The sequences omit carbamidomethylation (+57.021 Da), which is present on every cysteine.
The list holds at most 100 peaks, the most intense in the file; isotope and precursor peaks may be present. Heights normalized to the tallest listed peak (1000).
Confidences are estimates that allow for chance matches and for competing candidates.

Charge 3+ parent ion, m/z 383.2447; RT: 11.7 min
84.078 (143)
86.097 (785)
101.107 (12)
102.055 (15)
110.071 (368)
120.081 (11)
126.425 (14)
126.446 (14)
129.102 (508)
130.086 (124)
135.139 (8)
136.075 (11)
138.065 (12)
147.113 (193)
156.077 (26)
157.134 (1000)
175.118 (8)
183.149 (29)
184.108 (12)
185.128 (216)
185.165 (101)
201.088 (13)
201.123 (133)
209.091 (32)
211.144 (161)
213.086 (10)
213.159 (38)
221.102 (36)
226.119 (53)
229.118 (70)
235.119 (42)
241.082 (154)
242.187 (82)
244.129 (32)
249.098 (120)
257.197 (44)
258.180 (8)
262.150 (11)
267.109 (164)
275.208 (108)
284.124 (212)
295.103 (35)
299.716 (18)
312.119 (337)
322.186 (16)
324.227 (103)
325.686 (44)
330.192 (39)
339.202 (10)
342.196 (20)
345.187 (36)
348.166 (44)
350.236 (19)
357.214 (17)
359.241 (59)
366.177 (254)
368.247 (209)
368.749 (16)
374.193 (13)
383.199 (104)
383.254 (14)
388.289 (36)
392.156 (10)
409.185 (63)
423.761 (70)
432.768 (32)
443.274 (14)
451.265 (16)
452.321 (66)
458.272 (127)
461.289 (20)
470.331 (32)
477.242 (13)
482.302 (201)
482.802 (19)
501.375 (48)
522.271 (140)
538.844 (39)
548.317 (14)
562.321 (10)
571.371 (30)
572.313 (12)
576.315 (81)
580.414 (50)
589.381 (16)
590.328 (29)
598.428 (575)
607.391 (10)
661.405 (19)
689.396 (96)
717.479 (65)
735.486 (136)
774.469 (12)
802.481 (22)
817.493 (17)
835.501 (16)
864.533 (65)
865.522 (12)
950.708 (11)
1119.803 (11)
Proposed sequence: ALVEHPLIKK
Match confidence: 0.99
PTMs: none
Precursor error: -0.2 ppm
Bond coverage: 9 of 9
Protein match: aldehyde dehydrogenase (NAD(+)) (SMACR_01396, A0A8S8ZVP3)
Measured neutral mass: 1146.712 Da
Fragment annotation:
mz,ion
147.113,y1
275.208,y2
388.289,y3
501.375,y4
598.428,y5
299.716,y5++
735.486,y6
368.247,y6++
864.533,y7
432.768,y7++
482.302,y8++
538.844,y9++
185.128,b2
129.102,y1-H2O
130.086,y1-NH3
257.197,y2-H2O
258.180,y2-NH3
423.761,y7-H2O++
157.134,a2
183.149,internal-PL-CO
185.165,internal-LV-CO
201.123,internal-VE-CO
211.144,internal-PL
213.159,internal-LV
229.118,internal-VE
235.119,internal-HP
242.187,internal-IK
249.098,internal-EH-H2O
267.109,internal-EH
324.227,internal-PLI
348.166,internal-VEH-H2O
366.177,internal-VEH
452.321,internal-PLIK
461.289,internal-HPLI
477.242,internal-EHPL
86.097,imm L/I
101.107,imm K
102.055,imm E
110.071,imm H
368.749,y6++ iso1
482.802,y8++ iso1

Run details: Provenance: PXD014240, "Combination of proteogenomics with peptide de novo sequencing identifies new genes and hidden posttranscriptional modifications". Source organism: Sordaria macrospora. Recorded for this sample: strain: R19027 (wild type); genotype: wild type; genome: PRJNA391581; material: mycelium; time: 7 days; medium: BMM liquid medium; method: trypsin digestion, pH 8. The digestion used trypsin.